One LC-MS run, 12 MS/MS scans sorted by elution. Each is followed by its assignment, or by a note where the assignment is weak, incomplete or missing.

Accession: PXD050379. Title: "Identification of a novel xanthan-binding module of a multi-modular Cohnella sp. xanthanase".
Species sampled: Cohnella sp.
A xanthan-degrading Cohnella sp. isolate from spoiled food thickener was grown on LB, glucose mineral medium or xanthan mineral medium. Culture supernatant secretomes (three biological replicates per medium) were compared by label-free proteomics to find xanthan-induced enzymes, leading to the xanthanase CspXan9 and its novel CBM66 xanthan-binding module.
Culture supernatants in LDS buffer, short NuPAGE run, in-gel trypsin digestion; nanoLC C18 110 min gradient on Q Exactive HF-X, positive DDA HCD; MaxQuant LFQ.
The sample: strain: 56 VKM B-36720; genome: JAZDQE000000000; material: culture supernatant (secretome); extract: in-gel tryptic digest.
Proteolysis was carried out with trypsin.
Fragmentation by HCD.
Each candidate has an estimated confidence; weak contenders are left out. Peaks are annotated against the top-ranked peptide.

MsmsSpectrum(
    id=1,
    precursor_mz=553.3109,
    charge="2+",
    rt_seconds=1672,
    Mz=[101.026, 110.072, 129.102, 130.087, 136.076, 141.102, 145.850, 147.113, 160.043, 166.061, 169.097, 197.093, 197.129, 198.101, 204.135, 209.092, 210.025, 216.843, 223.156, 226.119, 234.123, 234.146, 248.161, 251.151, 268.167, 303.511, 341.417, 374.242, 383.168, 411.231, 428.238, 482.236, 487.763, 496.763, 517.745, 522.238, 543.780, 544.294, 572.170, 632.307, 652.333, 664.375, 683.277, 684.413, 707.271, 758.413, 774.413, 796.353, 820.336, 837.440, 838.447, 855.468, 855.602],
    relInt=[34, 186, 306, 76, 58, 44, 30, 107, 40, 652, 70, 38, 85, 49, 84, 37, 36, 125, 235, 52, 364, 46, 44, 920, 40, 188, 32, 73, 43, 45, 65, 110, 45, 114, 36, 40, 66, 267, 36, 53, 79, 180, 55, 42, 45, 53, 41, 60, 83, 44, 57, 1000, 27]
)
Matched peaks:
m/z 147.11: y1 +K
m/z 204.14: y2 +G
m/z 374.24: y4 +GI
m/z 758.41: y8
m/z 855.47: y9 +P
m/z 428.24: y9^2
m/z 496.76: y10^2 +H
m/z 251.15: b2 +IH
m/z 129.10: y1-H2O
m/z 130.09: y1-NH3
m/z 838.45: y9-NH3
m/z 223.16: a2
m/z 383.17: PGNN internal
m/z 482.24: PGNNV internal
m/z 110.07: H immonium
Sequence: IHPGNNVGIGK (0.95)
Precursor mass error: +2.9 ppm
Share of listed intensity explained: 51%
Precursor neutral mass: 1104.607 Da

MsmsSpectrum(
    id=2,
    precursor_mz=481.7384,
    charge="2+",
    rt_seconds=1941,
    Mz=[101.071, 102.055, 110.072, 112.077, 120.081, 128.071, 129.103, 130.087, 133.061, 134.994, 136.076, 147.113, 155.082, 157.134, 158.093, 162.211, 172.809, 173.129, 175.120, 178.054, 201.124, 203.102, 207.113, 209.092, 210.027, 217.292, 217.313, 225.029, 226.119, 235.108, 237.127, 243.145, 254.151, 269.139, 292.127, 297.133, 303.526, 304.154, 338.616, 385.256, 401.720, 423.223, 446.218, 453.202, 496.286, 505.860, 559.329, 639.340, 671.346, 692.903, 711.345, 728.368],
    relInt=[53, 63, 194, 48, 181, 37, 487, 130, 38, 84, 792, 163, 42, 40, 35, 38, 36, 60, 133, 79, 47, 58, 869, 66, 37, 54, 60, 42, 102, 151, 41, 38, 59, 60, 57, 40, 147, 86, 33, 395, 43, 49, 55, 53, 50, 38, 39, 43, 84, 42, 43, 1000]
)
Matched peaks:
m/z 175.12: y1 +R
m/z 385.26: y3 +PL
m/z 671.35: y6 +GND
m/z 728.37: y7 +G
m/z 446.22: y8^2 +Y
m/z 235.11: b2 +AY
m/z 292.13: b3 +G
m/z 158.09: y1-NH3
m/z 711.35: y7-NH3
m/z 207.11: a2
m/z 136.08: Y immonium
Sequence: AYGGNDPLR (0.75); something unlisted (0.25)
Precursor neutral mass: 961.462 Da

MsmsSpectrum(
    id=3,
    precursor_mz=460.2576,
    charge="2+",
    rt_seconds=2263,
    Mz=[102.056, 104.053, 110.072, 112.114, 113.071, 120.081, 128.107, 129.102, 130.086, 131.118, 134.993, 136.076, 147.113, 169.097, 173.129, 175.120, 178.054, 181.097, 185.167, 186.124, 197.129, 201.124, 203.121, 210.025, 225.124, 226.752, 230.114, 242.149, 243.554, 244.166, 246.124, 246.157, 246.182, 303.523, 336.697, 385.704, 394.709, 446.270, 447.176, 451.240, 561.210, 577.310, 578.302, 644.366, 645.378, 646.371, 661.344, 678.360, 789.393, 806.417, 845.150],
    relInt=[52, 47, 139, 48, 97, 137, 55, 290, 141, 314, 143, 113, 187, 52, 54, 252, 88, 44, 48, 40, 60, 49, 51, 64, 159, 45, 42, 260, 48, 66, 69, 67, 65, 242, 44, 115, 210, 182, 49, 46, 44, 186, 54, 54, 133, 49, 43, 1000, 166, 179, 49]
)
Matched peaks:
m/z 175.12: y1 +R
m/z 246.16: y2 +A
m/z 446.27: y4 +SL
m/z 577.31: y5 +M
m/z 678.36: y6 +T
m/z 806.42: y7 +Q
m/z 242.15: b2 +IQ
m/z 789.39: y7-NH3
m/z 394.71: y7-H2O^2
m/z 225.12: b2-NH3
m/z 173.13: SL-CO internal
m/z 201.12: SL internal
m/z 230.11: QT internal
m/z 104.05: M immonium
Sequence: IQTMSLAR (0.98)
Precursor mass error: +5.4 ppm
Share of listed intensity explained: 46%
Precursor neutral mass: 918.501 Da

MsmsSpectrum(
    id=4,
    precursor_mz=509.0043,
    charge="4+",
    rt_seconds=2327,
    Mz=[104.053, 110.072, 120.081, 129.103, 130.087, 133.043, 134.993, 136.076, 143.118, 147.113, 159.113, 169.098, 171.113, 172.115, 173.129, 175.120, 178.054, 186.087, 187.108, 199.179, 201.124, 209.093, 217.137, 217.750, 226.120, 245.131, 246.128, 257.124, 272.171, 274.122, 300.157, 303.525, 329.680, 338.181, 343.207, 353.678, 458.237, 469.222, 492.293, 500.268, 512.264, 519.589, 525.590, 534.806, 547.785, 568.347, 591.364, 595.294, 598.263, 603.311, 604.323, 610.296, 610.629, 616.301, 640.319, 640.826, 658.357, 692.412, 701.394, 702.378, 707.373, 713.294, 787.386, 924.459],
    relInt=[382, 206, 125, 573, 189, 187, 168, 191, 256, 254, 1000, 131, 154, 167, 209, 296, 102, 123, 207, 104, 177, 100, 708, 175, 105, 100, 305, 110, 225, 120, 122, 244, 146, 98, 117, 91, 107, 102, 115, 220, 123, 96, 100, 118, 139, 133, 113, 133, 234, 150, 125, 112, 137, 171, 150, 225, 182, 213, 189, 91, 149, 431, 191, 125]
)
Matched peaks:
m/z 175.12: y1 +R
m/z 492.29: y4 +VFA
m/z 591.36: y5 +V
m/z 692.41: y6 +T
m/z 534.81: y10^2
m/z 707.37: y13^2 +C(cam)GK
m/z 787.39: y14^2 +C(cam)
m/z 616.30: y16^3 +C(cam)L
m/z 187.11: b2 +SV
m/z 169.10: b2-H2O
m/z 159.11: a2
m/z 338.18: HTV internal
m/z 110.07: H immonium
m/z 120.08: F immonium
m/z 133.04: C(cam) immonium
Sequence: SVC(cam)LC(cam)C(cam)GKPAAHTVVFAR (0.90)
Precursor mass error: +3.7 ppm
Share of listed intensity explained: 27%
Precursor neutral mass: 2031.988 Da

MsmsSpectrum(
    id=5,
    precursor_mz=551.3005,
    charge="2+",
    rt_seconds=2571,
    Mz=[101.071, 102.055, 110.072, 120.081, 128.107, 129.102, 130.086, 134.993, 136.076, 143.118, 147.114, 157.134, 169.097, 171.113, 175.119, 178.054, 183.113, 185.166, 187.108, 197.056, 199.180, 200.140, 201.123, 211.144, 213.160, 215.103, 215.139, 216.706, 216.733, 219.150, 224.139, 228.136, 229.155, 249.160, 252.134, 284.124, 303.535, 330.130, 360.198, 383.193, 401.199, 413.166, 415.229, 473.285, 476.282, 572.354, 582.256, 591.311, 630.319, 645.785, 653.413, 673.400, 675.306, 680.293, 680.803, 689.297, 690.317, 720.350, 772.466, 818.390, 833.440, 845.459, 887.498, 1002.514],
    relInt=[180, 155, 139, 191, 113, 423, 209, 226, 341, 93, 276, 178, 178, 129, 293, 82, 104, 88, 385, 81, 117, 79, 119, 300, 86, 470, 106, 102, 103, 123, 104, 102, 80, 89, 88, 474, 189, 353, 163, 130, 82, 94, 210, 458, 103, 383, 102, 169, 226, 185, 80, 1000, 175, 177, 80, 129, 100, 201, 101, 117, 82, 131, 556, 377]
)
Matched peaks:
m/z 147.11: y1 +K
m/z 673.40: y6
m/z 772.47: y7 +V
m/z 887.50: y8 +D
m/z 1002.51: y9 +D
m/z 215.10: b2 +VD
m/z 330.13: b3 +D
m/z 129.10: y1-H2O
m/z 130.09: y1-NH3
m/z 187.11: a2
m/z 102.06: E immonium
Sequence: VDDVIERAGK (0.85); something unlisted (0.15)
Precursor mass error: +3.5 ppm
Share of listed intensity explained: 34%
Precursor neutral mass: 1100.586 Da
Probable co-eluting peptide: GHPPTAEQLEDLTSR/3 at m/z 550.94, with y1 175.12, y4 476.28, y5 591.31, b7 690.32, y6 720.35, y7 833.44

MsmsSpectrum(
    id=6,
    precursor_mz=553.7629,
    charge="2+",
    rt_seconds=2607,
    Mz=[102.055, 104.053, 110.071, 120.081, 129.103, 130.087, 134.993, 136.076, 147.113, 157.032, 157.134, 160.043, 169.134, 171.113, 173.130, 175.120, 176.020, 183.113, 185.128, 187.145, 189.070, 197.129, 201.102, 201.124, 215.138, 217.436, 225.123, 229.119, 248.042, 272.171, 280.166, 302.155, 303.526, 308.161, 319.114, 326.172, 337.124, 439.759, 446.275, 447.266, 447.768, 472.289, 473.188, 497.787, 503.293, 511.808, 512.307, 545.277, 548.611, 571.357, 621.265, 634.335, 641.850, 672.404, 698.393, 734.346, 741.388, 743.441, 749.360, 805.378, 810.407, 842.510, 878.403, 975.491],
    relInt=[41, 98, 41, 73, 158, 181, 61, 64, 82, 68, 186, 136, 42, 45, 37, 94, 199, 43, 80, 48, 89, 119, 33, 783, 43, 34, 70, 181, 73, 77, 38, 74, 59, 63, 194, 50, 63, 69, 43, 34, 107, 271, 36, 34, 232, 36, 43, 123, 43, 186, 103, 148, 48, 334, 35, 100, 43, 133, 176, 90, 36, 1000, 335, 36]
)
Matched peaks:
m/z 175.12: y1 +R
m/z 446.28: y4 +GTL
m/z 503.29: y5 +G
m/z 634.34: y6 +M
m/z 749.36: y7 +D
m/z 878.40: y8 +E
m/z 229.12: b2 +DI
m/z 473.19: b4 +ED
m/z 201.12: a2
m/z 102.06: E immonium
m/z 104.05: M immonium
Sequence: DIEDMGGTLR (0.95)
Precursor mass error: +3.5 ppm
Share of listed intensity explained: 28%
Precursor neutral mass: 1105.511 Da

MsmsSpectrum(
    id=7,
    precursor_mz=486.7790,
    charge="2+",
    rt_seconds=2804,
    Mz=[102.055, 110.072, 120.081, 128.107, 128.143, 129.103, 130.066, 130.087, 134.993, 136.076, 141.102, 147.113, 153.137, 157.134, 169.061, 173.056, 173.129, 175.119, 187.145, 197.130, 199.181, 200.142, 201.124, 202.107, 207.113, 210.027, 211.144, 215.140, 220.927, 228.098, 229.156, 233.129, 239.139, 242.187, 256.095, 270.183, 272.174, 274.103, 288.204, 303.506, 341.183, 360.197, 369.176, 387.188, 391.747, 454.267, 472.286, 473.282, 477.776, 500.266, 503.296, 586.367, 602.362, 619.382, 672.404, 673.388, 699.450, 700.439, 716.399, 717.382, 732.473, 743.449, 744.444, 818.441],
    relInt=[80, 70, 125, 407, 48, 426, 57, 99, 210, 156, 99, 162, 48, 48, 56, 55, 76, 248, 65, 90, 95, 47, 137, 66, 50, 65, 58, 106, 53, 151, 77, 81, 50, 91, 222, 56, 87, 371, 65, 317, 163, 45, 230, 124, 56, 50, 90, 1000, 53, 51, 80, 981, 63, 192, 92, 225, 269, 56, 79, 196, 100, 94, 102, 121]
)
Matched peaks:
m/z 175.12: y1 +R
m/z 288.20: y2 +L
m/z 473.28: y4 +GQ
m/z 586.37: y5 +I
m/z 699.45: y6 +L
m/z 173.06: b2 +DG
m/z 274.10: b3 +T
m/z 387.19: b4 +L
m/z 500.27: b5 +I
m/z 391.75: y7-H2O^2
m/z 256.10: b3-H2O
m/z 369.18: b4-H2O
m/z 477.78: p-H2O^2
Sequence: DGTLIGQLR (0.95)
Precursor mass error: +3.5 ppm
Share of listed intensity explained: 40%
Precursor neutral mass: 971.543 Da

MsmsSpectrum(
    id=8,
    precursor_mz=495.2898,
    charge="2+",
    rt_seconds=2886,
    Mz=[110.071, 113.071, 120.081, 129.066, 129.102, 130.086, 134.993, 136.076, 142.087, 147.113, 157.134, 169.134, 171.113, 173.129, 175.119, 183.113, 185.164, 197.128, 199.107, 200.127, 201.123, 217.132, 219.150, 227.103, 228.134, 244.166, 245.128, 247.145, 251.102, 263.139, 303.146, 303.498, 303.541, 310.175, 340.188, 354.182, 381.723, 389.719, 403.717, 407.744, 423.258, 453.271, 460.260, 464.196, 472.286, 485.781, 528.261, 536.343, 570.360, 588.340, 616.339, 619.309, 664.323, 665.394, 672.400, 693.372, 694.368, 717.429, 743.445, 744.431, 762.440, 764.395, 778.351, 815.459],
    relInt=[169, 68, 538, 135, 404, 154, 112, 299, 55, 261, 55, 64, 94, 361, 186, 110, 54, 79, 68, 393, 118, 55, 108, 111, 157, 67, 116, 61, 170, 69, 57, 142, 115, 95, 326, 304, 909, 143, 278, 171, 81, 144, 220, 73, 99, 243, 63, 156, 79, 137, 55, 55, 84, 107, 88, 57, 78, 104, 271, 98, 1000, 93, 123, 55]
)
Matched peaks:
m/z 147.11: y1 +K
m/z 310.18: y2 +Y
m/z 423.26: y3 +L
m/z 536.34: y4 +L
m/z 762.44: y6 +PE
m/z 381.72: y6^2
m/z 129.07: b2 +AG
m/z 228.13: b3 +V
m/z 129.10: y1-H2O
m/z 130.09: y1-NH3
m/z 744.43: y6-H2O
m/z 340.19: PEL internal
m/z 453.27: PELL internal
m/z 136.08: Y immonium
Sequence: AGVPELLYK (0.98)
Precursor mass error: +5.8 ppm
Share of listed intensity explained: 39%
Precursor neutral mass: 988.565 Da

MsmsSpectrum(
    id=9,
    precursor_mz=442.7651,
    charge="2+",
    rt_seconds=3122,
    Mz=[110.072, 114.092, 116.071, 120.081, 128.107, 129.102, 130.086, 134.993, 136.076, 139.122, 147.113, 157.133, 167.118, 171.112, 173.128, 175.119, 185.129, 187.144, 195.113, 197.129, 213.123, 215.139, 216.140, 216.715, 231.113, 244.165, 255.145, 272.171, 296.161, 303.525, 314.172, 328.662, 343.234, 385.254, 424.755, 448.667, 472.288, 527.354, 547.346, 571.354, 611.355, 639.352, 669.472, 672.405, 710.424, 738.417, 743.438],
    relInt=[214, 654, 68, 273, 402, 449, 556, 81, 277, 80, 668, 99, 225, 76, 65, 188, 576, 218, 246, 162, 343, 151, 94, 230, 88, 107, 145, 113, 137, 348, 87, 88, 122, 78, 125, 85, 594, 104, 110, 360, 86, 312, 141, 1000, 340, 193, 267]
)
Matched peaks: no assignments
Sequence: no peptide assigned
Precursor neutral mass: 883.516 Da

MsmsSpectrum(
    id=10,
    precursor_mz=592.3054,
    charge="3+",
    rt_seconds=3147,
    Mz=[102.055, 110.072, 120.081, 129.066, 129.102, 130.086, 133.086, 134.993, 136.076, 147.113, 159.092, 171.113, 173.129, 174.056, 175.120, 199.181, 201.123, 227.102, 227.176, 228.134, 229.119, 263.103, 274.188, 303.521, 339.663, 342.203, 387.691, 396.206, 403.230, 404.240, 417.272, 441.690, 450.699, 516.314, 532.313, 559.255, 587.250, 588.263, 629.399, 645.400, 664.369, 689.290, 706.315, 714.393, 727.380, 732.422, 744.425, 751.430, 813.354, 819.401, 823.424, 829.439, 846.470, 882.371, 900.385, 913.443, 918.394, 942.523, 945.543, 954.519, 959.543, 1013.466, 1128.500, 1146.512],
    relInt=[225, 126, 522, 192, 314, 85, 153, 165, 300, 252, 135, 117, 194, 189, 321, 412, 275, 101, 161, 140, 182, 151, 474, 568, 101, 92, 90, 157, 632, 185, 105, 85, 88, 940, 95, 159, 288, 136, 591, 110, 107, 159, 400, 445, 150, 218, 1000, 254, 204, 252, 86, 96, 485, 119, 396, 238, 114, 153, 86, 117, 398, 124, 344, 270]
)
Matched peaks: no assignments
Sequence: no reliable match
Precursor neutral mass: 1773.894 Da

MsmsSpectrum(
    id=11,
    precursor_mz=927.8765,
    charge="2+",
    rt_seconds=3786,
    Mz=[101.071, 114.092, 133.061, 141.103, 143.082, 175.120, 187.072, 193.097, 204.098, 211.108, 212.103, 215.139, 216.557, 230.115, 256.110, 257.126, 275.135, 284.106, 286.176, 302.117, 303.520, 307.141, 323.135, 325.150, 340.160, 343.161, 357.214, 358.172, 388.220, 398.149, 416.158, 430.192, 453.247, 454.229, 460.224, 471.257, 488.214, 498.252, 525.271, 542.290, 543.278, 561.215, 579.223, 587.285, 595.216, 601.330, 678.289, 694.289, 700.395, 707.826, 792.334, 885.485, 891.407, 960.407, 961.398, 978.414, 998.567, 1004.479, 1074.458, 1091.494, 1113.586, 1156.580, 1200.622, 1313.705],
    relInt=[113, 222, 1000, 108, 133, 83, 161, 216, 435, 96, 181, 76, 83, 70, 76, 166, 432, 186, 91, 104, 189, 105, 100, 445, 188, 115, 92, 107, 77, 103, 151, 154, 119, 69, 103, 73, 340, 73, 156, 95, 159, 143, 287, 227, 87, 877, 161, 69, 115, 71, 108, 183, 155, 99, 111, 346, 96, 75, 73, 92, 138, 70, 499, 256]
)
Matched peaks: no assignments
Sequence: not identified
Precursor neutral mass: 1853.738 Da

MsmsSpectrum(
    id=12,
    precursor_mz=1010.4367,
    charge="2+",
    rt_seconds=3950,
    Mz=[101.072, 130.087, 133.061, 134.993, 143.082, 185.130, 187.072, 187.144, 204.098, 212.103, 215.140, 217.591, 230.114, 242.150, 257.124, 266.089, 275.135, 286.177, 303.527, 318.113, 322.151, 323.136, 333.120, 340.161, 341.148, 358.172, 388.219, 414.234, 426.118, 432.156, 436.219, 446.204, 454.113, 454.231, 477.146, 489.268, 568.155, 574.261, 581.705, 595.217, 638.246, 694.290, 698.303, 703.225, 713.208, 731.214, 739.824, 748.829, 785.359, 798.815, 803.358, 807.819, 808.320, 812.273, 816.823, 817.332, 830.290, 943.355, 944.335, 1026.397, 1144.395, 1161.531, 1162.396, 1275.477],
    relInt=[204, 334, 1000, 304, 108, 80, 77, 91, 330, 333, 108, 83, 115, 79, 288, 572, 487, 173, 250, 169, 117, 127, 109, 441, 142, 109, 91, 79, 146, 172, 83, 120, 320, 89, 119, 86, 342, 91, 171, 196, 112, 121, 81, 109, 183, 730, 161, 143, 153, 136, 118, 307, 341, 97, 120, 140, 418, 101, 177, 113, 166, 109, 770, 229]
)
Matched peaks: no assignments
Sequence: not identified
Precursor neutral mass: 2018.859 Da